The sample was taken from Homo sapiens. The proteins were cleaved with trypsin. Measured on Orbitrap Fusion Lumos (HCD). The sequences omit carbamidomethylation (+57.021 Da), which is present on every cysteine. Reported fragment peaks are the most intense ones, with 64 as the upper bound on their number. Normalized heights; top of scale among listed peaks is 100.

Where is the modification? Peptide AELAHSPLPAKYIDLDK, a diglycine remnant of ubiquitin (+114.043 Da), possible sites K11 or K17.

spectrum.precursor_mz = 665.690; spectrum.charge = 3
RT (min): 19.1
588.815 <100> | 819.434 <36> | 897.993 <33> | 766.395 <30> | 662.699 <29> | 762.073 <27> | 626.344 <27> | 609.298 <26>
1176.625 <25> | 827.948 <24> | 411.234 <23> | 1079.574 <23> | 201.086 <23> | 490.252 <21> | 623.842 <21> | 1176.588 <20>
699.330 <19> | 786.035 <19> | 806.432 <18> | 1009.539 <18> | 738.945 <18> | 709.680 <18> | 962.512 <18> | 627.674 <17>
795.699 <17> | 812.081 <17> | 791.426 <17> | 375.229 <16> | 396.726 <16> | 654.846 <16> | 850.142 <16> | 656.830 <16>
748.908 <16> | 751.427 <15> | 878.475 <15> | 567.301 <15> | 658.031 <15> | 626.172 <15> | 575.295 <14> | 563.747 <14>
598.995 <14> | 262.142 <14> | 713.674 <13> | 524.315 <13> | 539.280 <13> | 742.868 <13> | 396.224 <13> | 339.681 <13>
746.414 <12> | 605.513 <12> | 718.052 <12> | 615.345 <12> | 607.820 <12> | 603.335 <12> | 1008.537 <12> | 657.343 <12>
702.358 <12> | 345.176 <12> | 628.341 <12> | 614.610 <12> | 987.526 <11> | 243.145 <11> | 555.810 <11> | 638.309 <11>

Result: site K11, AELAHSPLPAK(+114.04)YIDLDK. With the modification on K11 there is a fit to y3 at 375.229, y4 at 490.252 and y6 at 766.395; with it on K17 there is not.

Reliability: 99%
Marked peaks: 262.14: y2 | 375.23: y3 | 490.25: y4 | 603.34: y5 | 766.40: y6 | 1008.54: y7 | 1079.57: y8 | 1176.63: y9 | 588.82: y9 2+ | 897.99: y15 2+ | 599.00: y15 3+ | 962.51: y16 2+ | 201.09: b2 | 609.30: b6 | 819.43: b8 | 987.53: b10 | 411.23: internal PAK(+114.04)